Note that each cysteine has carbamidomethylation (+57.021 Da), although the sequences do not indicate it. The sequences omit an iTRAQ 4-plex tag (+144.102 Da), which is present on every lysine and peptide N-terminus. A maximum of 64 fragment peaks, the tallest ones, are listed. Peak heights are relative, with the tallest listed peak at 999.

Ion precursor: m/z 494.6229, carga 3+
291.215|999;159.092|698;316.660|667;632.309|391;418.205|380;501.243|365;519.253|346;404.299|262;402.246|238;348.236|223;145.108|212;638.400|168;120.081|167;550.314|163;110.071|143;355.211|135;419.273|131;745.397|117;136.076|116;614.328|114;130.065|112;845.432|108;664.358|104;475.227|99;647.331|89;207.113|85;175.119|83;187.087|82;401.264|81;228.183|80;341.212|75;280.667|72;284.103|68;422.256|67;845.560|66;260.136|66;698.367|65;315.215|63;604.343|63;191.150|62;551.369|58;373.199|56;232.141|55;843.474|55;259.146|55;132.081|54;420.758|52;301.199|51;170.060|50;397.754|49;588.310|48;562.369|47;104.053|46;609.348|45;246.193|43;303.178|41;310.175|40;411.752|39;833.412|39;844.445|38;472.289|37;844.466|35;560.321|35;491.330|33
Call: RSEDIVSFIK (confident)
Theoretical neutral mass: 1480.8493 Da; Precursor mass error: -1.6 ppm; Taxon: Mus musculus
Identified fragments: 291.215: y1 +K, 404.299: y2 +I, 551.369: y3 +F, 638.400: y4 +S, 259.146: b3²⁺ +RSE, 632.309: b4 +D, 316.660: b4²⁺, 745.397: b5 +I, 373.199: b5²⁺, 844.466: b6 +V, 120.081: immonium F, 145.108: whole tag

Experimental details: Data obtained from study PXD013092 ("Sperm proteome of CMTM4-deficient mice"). organism=Mus musculus. The sample: material: sperm; itraq mix: Cmtm4 knockout and wild type. The enzyme used for digestion was trypsin. Instrument: Q Exactive.